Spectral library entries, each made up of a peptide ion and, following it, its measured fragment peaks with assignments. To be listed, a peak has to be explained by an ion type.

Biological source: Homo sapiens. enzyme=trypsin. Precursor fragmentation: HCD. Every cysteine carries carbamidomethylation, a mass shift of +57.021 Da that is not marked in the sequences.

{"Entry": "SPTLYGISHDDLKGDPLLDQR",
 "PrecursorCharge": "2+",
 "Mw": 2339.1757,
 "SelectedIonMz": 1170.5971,
 "productMz": [110.072,136.076,175.119,185.092,211.143,268.129,285.167,286.150,303.177,371.227,381.213,399.225,418.205,455.153,531.289,544.277,601.299,619.311,704.399,714.381,723.416,724.407,732.390,741.425,889.962,913.472,971.495,1041.569,1071.513,1154.654,1161.597,1162.090,1186.532,1269.679,1299.625,1384.699,1385.704,1427.734,1521.770,1581.758,1599.763,1600.764,1608.809,1778.910,1779.901,2038.009],
 "int": [1,1,5,1,1,6,3,5,60,1,2,3,3,1,2,3,3,3,2,3,2,3,3,100,1,7,2,3,3,6,2,5,4,4,2,2,3,4,3,3,16,18,7,2,3,3],
 "ion": ["immonium H","immonium Y","y1","b2","int(PL)","b3-H2O","y2-H2O","y2-NH3","y2","a4","b4-H2O","b4","y3","int(SHDD)","y4","b5-H2O","b6-H2O","b6","a7","b7-H2O","y6-H2O","y6-NH3","b7","y6","y16^2","y8","y17^2","y9","b10","y10","precursor-H2O^2","precursor-NH3^2","b11","y11","b12","y12","y12 iso1","b13","y13","b15-H2O","b15","b15 iso1","y14","y16","y16 iso1","b19"]}
Match confidence: very high

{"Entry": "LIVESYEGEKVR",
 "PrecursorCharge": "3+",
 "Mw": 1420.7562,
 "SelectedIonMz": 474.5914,
 "productMz": [102.055,136.075,175.119,185.165,189.087,199.071,199.180,201.123,213.160,217.081,223.107,227.175,229.117,251.102,274.187,293.112,298.139,316.152,359.197,402.282,440.728,484.245,531.323,539.760,548.765,588.346,598.300,654.840,699.372,717.388,880.451,967.482,1096.525],
 "int": [10,26,19,12,4,4,100,46,5,6,14,26,31,7,6,3,5,6,4,9,10,32,4,22,18,40,26,3,4,29,15,49,14],
 "ion": ["immonium E","immonium Y","y1","int(IV-CO)","int(ES-CO)","int(ES-H2O)","a2","int(VE-CO)","int(IV)","int(ES)","int(SY-CO)","b2","int(VE)","int(SY)","y2","int(YE)","int(VES-H2O)","int(VES)","y6^2","y3","y7^2","y8^2","y4","y9-H2O^2","y9^2","y5","y10^2","y11^2","y6-H2O","y6","y7","y8","y9"]}
Match confidence: very high